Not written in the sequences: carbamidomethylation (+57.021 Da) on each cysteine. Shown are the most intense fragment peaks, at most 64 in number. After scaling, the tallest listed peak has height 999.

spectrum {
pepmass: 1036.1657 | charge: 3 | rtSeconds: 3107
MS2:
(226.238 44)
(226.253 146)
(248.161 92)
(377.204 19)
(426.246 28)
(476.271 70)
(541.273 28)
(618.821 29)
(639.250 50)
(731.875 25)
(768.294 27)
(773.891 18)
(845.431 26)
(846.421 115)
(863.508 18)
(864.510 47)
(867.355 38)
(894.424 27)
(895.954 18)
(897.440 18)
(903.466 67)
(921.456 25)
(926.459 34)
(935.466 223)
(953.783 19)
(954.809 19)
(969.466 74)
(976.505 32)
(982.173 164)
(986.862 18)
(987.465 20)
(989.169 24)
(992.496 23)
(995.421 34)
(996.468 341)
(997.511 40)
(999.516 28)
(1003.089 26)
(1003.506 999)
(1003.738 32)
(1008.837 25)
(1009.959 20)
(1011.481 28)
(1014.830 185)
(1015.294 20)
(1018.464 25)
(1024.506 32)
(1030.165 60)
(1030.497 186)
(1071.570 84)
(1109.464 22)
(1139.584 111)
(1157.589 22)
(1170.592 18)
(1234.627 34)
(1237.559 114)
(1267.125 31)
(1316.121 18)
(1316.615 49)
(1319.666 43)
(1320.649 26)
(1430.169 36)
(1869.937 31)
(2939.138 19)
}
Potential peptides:
#1 SRLS(ph)DEVQNKPPEQVTM(ox)PKPGTDVETK | 65%
#2 S(ph)RLSDEVQNKPPEQVTM(ox)PKPGTDVETK | 35%
These differ only in where the modification sits.
Fragment ions (first sequence): 248.161 = y2; 377.204 = y3; 426.246 = b4-H3PO4; 476.271 = y4; 541.273 = b5-H3PO4; 618.821 = b11-H3PO4++; 639.250 = b5; 731.875 = b13-H3PO4++; 768.294 = b6; 773.891 = y14++; 845.431 = b15-H3PO4++; 846.421 = y8; 867.355 = b7; 894.424 = b15++; 895.954 = b16-H3PO4++; 897.440 = b8-H3PO4; 903.466 = y17-CH4SO++; 926.459 = y17-H2O++; 935.466 = y17++; 969.466 = b17-H3PO4++; 995.421 = b8; 999.516 = y18++; 1003.506 = prec-H3PO4+++; 1009.959 = b17-NH3++; 1011.481 = b9-H3PO4; 1014.830 = prec-CH4SO+++; 1018.464 = b17++; 1030.165 = prec-H2O+++; 1030.497 = prec-NH3+++; 1071.570 = y10; 1109.464 = b9; 1139.584 = b10-H3PO4; 1234.627 = y22++; 1237.559 = b10; 1267.125 = b23-H3PO4++; 1316.121 = b23++; 1316.615 = b11-H2O; 1319.666 = y12; 1430.169 = b25++; 1869.937 = y17

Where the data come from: The origin of the sample is Arabidopsis thaliana. Conditions of this sample: strain: Col-0; genotype: wild type; material: root; treatment: abscisic acid (ABA); dose: 50 µM; time: 0 min; extract: phosphopeptide enrichment (HAMMOC). Proteolysis: trypsin. Fragment spectra were generated by HCD and measured on Q Exactive.